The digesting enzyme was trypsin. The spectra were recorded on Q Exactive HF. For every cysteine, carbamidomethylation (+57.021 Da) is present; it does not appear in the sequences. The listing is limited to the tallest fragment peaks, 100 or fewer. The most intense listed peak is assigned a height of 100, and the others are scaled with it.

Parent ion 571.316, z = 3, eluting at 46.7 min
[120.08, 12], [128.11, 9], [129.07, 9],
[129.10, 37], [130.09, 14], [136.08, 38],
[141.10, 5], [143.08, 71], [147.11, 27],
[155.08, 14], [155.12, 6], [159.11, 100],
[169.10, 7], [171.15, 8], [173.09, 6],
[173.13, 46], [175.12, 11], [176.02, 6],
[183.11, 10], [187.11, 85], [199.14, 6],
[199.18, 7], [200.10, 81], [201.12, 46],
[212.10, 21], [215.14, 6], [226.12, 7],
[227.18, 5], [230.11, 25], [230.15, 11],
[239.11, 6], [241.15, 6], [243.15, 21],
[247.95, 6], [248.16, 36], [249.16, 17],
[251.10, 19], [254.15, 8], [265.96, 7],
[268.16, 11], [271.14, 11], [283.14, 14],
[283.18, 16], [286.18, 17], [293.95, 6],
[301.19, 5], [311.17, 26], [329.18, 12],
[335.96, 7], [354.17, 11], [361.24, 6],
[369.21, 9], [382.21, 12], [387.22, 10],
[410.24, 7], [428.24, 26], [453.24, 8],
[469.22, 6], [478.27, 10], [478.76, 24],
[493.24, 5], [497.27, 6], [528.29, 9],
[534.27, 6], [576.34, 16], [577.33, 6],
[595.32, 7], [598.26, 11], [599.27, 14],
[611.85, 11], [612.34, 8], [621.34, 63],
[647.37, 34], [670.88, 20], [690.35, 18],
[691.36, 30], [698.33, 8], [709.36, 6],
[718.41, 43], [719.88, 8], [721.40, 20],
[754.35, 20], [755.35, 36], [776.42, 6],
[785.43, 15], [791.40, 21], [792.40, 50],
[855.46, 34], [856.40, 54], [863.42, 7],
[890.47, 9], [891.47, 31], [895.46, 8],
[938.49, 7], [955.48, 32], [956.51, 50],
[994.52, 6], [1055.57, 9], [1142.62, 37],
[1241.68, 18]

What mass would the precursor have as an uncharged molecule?
The calculation (m/z − 1.00728) × 3 returns 1710.926 Da.

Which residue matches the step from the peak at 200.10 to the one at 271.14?
They sit 71.04 apart, and that matches alanine (A) (residue mass 71.04).

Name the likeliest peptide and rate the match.
AAGATVVSVTHAAGSALTK, probability 99%

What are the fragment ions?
{"y1-H2O": 129.10, "y1-NH3": 130.09, "b2": 143.08, "y1": 147.11, "b3": 200.10, "internal GAT-H2O": 212.10, "internal GAT": 230.11, "y2-H2O": 230.15, "a4": 243.15, "y2": 248.16, "b4": 271.14, "internal GATV": 329.18, "y3": 361.24, "y9^2+": 428.24, "b6-H2O": 453.24, "y10^2+": 478.76, "y11^2+": 528.29, "y6": 576.34, "y13-H2O^2+": 612.34, "y13^2+": 621.34, "y7": 647.37, "y14^2+": 670.88, "y8": 718.41, "y15^2+": 721.40, "y17^2+": 785.43, "y9": 855.46, "y10": 956.51, "b11": 994.52, "y11": 1055.57, "y12": 1142.62, "y13": 1241.68}
Apparently also in the isolation window: SVVTGVEM[Oxidation]FR (2+, m/z 570.79): y1 175.12, b2 187.11, b3 286.18, b4 387.22, y3 469.22, y6 754.35